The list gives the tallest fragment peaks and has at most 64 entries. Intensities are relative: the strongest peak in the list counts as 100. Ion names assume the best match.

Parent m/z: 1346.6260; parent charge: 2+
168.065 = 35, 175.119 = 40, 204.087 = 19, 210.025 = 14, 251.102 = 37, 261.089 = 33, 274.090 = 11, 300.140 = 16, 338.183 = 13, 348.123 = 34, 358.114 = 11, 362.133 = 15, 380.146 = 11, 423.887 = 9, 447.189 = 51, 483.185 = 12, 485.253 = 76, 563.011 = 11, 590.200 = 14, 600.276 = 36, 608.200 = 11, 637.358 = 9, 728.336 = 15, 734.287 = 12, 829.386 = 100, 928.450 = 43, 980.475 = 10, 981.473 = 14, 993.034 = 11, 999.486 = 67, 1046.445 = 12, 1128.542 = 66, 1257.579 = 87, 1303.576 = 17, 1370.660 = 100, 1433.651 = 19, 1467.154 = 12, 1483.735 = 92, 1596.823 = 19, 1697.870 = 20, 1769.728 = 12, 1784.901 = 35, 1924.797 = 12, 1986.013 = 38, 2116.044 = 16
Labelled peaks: 175.12 = y1+ +R | 338.18 = y2+ +Y | 485.25 = y3+ +F | 600.28 = y4+ +D | 728.34 = y5+ +Q | 829.39 = y6+ +T | 928.45 = y7+ +V | 999.49 = y8+ +A | 1128.54 = y9+ +E | 1257.58 = y10+ +E | 1370.66 = y11+ +L | 1483.74 = y12+ +L | 1596.82 = y13+ +I | 1697.87 = y14+ +T | 1784.90 = y15+ +S | 447.19 = b4+ | 981.47 = y8-H2O+ | 300.14 = b3-H2O+ | 261.09 = int. ME | 348.12 = int. SME
Proposed sequence: VSMEMEGGSSTILLEEAVTQDFYR
Certainty: very strong
PTMs: none
Theoretical neutral mass: 2691.2408 Da
Bond coverage: 16 of 23
Taxon: Salmo salar
Precursor neutral mass: 2691.237 Da

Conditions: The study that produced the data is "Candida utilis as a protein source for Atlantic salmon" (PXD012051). Sample origin: Salmo salar. Atlantic salmon were fed a fishmeal control diet or diets with soybean meal and/or Candida utilis yeast to study distal intestine responses and plasma proteome changes. Plasma from four fish per diet (fishmeal, soybean meal, soybean meal plus 200 g/kg C. utilis, fishmeal plus 200 g/kg C. utilis) was sampled after 30 days of feeding and analysed by label-free proteomics. Conditions of this sample: material: blood plasma. Digestion was done with trypsin. Acquired on Q Exactive.